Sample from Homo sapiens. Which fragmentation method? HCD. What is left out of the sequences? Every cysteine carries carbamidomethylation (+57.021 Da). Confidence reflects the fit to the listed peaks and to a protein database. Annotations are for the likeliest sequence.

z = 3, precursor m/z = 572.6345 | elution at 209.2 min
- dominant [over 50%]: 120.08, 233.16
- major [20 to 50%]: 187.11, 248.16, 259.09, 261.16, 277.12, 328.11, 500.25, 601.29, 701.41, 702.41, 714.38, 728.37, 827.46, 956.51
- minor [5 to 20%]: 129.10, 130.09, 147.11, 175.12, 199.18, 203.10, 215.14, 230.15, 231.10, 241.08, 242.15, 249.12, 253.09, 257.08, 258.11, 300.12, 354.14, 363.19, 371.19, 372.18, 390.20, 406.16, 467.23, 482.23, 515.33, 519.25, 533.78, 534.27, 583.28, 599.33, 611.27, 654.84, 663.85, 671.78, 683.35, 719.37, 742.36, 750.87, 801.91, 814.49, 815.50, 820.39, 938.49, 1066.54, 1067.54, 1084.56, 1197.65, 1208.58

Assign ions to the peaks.
y1 +K = 147.11, y2 +T = 248.16, y3 +D = 363.19, y4 +H = 500.25, y5 +T = 601.29, y6 +L = 714.38, y7 +L = 827.46, y8 +E = 956.51, y9 +Q = 1084.56, y10 +L = 1197.65, y10++ = 599.33, y11++ +E = 663.85, y12++ +E = 728.37, y13++ +F = 801.91, b2 +LF = 261.16, b3 +E = 390.20, b4 +E = 519.25, y1-H2O = 129.10, y1-NH3 = 130.09, y2-H2O = 230.15, y5-H2O = 583.28, y8-H2O = 938.49, y9-NH3 = 1067.54, y9-H2O++ = 533.78, y9-NH3++ = 534.27, y11-H2O++ = 654.84, y12-H2O++ = 719.37, a2 = 233.16, int. LT = 215.14, int. EE-CO = 231.10, int. EE-H2O = 241.08, int. LQ = 242.15, int. FE-CO = 249.12, int. HD = 253.09, int. QE = 258.11, int. EE = 259.09, int. FE = 277.12, int. THD = 354.14, int. ELQ = 371.19, int. EEL = 372.18, int. FEE = 406.16, int. LTHD = 467.23, imm. F = 120.08

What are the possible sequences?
{"LFEELQELLTHDTK": "99%"}

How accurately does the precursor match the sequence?
Compared with the calculated m/z (572.6332), the error amounts to +2.3 ppm.

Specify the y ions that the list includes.
y1, y2, y3, y4, y5, y6, y7, y8, y9, y10, y11, y12 and y13.